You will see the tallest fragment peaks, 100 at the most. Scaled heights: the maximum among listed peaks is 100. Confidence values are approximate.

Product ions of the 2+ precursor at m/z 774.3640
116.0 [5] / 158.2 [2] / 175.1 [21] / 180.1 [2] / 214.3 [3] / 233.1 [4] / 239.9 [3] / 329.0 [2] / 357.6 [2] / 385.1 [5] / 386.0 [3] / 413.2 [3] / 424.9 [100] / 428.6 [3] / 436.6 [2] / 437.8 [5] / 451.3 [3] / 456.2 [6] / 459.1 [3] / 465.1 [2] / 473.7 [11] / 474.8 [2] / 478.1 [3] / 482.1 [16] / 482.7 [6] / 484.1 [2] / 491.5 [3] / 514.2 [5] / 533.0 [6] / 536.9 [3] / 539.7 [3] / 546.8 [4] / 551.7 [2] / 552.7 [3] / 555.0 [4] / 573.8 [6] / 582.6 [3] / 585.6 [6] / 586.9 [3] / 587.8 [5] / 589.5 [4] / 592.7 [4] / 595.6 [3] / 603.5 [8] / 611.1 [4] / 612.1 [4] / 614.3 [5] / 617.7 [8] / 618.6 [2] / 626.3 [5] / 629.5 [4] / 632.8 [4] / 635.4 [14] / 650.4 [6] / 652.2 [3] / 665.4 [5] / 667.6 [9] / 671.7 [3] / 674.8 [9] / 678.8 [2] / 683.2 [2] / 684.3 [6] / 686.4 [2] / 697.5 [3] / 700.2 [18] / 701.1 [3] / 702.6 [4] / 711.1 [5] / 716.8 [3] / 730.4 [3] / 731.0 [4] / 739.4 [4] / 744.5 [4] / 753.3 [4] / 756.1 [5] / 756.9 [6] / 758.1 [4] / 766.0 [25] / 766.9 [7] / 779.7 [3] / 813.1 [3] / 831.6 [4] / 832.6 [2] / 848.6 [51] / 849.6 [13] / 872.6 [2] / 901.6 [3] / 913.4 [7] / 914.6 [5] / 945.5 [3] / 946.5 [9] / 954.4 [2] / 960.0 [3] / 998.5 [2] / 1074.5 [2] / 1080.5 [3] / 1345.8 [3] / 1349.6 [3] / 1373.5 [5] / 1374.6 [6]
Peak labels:
175.1  y1 +R
635.4  y5
848.6  y7 +GR
424.9  y7²⁺
482.1  y8²⁺ +N[Deamidated]
674.8  y12²⁺
385.1  b4
456.2  b5 +A
700.2  b7 +EN[Deamidated]
913.4  b9 +GR
1373.5  b13
945.5  y8-H2O
946.5  y8-NH3
1074.5  y9-H2O
683.2  b7-NH3
473.7  y8-H2O²⁺ or y8-NH3²⁺
701.1  b7+i
849.6  y7+i
914.6  b9+i
Matches: {"AQNAAEN[Deamidated]GRPYAER": "99%"}
PTMs: deamidation on N7
Molecular formula: C63H98N22O24
Calculated mass: 1546.7124 Da
Precursor mass error: +0.7 ppm
Share of listed intensity explained: 48%
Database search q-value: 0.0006
From protein: ATP synthase gamma chain (atpG, A9W2R2)
Protein's organism: Methylorubrum extorquens
Neutral mass: 1546.713 Da
Stretches of unproven order: A1-Q2, N3-A4, G8-R9, P10-E13

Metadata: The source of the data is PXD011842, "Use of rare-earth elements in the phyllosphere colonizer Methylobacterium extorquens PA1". The sample comes from Methylorubrum extorquens PA1. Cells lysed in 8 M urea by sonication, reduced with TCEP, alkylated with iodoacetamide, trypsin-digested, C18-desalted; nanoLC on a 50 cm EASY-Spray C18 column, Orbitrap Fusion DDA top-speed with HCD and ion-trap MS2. Sample details: strain: PA1; material: bacterial cells. The peptides result from digestion with trypsin. Acquisition: HCD on Orbitrap Fusion. Fragments were measured at unit resolution, so match them within 0.5 m/z.